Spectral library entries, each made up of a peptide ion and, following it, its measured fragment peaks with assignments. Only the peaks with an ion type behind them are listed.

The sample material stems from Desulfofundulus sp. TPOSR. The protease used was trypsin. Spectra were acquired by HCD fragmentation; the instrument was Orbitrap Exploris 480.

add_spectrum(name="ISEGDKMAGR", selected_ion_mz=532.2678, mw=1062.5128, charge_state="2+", ions={104.054: (0.10, "immonium M"), 173.129: (0.18, "a(2)"), 175.120: (0.10, "y(1)"), 201.125: (0.10, "b(2)"), 367.686: (0.14, "y(7)++"), 423.200: (0.25, "y(8)-H2O++"), 432.203: (0.27, "y(8)++"), 434.213: (0.11, "y(4)"), 466.714: (0.09, "y(9)-H2O++"), 475.725: (1.00, "y(9)++"), 562.309: (0.25, "y(5)"), 734.366: (0.40, "y(7)"), 863.413: (0.36, "y(8)"), 950.440: (0.44, "y(9)")})
Estimated probability: 0.99